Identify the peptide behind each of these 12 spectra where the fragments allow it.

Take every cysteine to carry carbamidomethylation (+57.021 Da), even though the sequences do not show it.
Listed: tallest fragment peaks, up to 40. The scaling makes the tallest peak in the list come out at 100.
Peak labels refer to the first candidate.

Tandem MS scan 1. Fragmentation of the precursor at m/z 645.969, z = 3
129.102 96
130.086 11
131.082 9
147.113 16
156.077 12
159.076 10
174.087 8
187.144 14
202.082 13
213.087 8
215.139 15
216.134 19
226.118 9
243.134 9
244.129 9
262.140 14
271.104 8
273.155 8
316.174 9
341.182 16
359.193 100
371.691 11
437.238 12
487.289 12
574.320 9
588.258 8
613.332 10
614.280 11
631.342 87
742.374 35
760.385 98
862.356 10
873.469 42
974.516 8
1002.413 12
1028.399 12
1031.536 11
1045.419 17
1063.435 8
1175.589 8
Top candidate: no peptide assigned

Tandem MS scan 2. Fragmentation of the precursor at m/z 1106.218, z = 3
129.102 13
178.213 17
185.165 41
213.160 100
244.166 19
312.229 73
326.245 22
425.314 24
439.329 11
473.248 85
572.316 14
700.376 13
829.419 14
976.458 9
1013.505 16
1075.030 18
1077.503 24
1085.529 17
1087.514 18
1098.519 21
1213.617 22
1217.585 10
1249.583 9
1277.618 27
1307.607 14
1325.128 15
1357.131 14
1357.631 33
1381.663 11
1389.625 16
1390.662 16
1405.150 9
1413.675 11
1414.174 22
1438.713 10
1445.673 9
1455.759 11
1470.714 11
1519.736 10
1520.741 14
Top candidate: no peptide assigned

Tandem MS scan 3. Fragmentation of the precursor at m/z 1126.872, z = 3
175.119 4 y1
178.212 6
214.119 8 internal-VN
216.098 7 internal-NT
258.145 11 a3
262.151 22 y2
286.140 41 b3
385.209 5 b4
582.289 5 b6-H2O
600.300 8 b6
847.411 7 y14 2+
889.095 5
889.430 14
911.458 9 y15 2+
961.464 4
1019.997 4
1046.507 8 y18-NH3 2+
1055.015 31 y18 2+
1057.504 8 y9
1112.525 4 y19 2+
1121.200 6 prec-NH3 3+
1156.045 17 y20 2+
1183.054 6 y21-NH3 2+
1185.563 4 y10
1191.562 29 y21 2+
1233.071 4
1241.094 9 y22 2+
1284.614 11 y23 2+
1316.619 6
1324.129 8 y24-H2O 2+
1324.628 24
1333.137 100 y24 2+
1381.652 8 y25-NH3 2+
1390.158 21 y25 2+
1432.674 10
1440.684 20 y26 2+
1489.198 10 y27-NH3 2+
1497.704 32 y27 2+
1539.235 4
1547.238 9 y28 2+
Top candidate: DGIVNTNPSVASDASEKHTNRQPQQVNNN(deam)SR, 0.65; DGIVNTNPSVASDASEKHTNRQPQQVNN(deam)NSR, 0.15; DGIVNTNPSVASDASEKHTNRQPQQVN(deam)NNSR, 0.15

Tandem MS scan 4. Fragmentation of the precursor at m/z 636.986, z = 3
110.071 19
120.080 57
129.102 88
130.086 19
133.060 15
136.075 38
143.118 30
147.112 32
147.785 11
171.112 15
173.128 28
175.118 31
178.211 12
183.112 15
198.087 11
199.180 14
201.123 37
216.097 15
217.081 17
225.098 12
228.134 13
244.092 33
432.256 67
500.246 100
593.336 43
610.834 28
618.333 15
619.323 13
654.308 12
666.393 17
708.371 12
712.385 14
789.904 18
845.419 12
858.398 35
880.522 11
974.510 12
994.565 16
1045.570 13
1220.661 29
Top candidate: not identified

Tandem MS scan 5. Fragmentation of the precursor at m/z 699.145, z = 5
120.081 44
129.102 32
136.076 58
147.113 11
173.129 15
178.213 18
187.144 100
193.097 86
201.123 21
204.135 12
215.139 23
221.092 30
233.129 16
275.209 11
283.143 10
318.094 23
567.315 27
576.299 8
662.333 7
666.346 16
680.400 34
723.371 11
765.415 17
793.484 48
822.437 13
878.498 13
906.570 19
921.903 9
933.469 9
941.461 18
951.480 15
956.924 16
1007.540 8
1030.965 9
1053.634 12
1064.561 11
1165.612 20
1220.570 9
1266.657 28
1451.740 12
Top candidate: no reliable match

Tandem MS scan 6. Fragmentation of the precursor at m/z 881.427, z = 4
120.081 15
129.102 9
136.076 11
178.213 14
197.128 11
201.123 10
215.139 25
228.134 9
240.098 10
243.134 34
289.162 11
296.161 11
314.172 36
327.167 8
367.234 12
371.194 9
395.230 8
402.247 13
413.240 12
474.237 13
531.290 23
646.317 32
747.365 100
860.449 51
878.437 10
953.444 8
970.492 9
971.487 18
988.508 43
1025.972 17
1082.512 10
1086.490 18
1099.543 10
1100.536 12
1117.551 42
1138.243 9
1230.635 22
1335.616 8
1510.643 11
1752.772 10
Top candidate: not identified

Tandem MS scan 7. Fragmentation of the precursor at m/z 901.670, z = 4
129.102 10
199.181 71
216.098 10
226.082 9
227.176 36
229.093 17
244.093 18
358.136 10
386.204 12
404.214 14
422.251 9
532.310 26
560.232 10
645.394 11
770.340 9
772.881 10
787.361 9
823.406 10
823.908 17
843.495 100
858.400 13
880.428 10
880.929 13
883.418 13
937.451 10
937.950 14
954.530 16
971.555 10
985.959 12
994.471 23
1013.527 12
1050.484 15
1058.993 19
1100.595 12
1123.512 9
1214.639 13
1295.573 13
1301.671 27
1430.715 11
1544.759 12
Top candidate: unknown

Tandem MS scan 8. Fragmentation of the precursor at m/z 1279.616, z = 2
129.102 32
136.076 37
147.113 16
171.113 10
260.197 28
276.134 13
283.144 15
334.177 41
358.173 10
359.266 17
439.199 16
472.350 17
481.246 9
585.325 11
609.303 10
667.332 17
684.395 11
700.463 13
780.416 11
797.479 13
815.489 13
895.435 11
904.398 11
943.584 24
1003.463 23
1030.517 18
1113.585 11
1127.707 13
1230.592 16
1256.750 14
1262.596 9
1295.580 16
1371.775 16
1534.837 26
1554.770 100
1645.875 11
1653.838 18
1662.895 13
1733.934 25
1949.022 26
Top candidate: no confident match

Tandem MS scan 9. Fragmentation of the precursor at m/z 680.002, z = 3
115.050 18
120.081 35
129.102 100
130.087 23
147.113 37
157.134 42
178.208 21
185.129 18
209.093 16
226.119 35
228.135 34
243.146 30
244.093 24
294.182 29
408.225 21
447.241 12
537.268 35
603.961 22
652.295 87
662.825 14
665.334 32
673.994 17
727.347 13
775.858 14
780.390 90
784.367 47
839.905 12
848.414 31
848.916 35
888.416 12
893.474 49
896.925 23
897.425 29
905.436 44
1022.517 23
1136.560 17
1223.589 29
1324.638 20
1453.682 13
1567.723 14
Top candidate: none found

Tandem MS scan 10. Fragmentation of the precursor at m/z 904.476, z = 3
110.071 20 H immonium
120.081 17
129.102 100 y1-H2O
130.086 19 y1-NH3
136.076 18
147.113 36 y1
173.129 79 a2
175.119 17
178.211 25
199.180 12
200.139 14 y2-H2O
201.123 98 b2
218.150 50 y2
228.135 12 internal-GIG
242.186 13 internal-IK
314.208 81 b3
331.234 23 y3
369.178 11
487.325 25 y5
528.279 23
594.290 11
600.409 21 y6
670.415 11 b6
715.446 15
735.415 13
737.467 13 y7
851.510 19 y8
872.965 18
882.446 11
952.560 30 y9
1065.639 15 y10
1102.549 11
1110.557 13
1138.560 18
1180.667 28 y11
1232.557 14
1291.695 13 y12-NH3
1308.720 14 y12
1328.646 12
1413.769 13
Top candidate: SILIKDNGIGM(ox)DEQDLTNHLGVIAK selected as M+1, 0.95
Molecular formula: C116H196N32O40S; Residues the ladder does not order: S1-I2, I4-D6, N7-E13, G21-V22

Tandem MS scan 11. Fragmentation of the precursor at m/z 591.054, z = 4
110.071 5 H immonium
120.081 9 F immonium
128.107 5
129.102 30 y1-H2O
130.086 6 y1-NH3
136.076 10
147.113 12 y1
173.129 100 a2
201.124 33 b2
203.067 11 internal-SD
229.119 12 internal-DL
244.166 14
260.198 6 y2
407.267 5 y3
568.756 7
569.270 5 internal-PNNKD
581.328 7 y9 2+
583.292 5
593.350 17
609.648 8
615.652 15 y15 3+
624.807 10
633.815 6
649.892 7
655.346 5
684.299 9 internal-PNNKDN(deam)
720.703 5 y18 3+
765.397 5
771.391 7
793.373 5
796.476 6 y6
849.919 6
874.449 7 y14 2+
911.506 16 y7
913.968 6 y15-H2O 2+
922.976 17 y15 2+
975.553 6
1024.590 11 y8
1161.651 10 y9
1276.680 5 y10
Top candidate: SISDLPNNKDN(deam)HIDFNKFLK selected as M+1, 0.40; SISDLPN(deam)NKDNHIDFNKFLK selected as M+1, 0.30; SISDLPNN(deam)KDNHIDFNKFLK selected as M+1, 0.25

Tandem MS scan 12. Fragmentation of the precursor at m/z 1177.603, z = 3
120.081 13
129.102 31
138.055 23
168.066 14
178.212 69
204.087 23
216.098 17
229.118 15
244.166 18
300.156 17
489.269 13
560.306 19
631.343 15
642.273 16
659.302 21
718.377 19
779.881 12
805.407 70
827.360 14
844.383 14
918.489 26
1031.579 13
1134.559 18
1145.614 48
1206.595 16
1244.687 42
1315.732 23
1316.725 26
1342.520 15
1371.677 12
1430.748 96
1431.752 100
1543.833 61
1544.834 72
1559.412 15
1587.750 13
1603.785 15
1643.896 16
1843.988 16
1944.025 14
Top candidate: not identified

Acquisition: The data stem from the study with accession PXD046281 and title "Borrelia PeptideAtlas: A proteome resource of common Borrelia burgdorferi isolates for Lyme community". Sample origin: Borreliella burgdorferi.